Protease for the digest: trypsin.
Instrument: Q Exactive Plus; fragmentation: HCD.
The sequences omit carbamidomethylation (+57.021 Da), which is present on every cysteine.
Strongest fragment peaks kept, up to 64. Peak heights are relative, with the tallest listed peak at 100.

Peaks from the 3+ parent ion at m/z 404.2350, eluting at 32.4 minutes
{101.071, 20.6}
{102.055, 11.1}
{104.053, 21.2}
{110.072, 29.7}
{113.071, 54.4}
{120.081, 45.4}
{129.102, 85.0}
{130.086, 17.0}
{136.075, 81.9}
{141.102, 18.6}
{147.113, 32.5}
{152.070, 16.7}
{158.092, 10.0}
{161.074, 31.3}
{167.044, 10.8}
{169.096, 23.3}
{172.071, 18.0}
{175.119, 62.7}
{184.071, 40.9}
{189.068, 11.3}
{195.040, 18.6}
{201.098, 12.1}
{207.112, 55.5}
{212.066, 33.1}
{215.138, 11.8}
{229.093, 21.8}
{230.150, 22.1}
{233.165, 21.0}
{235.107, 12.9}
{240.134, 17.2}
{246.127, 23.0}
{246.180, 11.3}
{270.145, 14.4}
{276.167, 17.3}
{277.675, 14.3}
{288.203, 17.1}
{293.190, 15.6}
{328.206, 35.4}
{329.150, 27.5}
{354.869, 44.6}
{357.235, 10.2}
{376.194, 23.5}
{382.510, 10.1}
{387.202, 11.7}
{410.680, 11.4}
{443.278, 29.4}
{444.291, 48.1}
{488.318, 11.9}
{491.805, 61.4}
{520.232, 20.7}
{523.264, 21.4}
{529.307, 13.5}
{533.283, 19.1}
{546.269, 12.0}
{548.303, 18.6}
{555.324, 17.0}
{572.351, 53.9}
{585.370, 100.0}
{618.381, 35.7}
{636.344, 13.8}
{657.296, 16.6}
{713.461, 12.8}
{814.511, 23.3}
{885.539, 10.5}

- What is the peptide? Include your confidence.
  NNPATKPSLLR, 0.99

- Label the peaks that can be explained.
  585.37 = y5, 175.12 = y1, 491.81 = y9^2+, 328.21 = y9^3+, 212.07 = b2-17, 443.28 = y8^2+, 814.51 = y7, 229.09 = b2, 288.20 = y2, 293.19 = y5^2+, 270.15 = int(PAT), 713.46 = y6, 201.10 = a2, 488.32 = y4, 885.54 = y8, 357.24 = y6^2+, 158.09 = y1-17